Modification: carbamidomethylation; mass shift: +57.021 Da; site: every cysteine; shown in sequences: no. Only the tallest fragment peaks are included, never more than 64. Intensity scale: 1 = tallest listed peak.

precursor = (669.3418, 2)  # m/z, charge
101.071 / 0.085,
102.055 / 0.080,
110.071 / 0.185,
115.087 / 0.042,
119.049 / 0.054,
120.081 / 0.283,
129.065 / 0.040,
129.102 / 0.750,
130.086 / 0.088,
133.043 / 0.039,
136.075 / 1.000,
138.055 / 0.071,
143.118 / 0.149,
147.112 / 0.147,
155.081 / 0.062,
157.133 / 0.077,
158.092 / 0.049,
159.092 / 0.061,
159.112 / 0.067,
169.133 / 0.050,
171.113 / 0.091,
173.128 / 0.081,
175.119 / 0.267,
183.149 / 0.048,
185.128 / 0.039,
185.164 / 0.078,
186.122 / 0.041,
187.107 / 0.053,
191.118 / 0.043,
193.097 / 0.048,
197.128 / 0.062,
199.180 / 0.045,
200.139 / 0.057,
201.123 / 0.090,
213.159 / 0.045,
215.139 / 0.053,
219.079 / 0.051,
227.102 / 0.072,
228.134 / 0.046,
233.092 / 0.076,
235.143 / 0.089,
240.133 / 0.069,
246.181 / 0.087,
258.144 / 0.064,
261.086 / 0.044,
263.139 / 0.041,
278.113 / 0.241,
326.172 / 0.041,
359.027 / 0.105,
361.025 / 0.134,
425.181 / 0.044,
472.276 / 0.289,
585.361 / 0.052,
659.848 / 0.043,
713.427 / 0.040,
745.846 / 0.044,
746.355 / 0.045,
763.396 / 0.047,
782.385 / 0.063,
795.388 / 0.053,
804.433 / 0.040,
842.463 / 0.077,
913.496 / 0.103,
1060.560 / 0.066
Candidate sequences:
* YNFAEQLPEVK (prob. 99%)
Modified residues: none | Chemical formula: C62H92N14O19 | Cleavages seen: 7 of 10 | Precursor neutral mass: 1336.669 Da | Peptide ends: one end was not made by the enzyme | Order not shown by the fragments: Y1-N2, E5-Q6, P8-E9
Matched peaks: 101.07 Imm-Q; 102.06 Imm-E; 120.08 Imm-F; 129.10 y1-H2O; 130.09 y1-NH3; 136.08 Imm-Y; 147.11 y1; 246.18 y2; 261.09 b2-NH3; 278.11 b2; 326.17 internal-PEV; 425.18 b3; 472.28 y4; 585.36 y5; 842.46 y7; 913.50 y8; 1060.56 y9

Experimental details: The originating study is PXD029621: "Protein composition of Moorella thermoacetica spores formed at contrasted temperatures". Species sampled: Moorella thermoacetica ATCC 39073. Sample details: strain: ATCC 39073; material: spores; treatment: sporulation at 55 °C; medium: meat liver agar; extract: total spore protein extract. Protein cleavage by trypsin. How were the spectra acquired? On Exactive Plus, using HCD.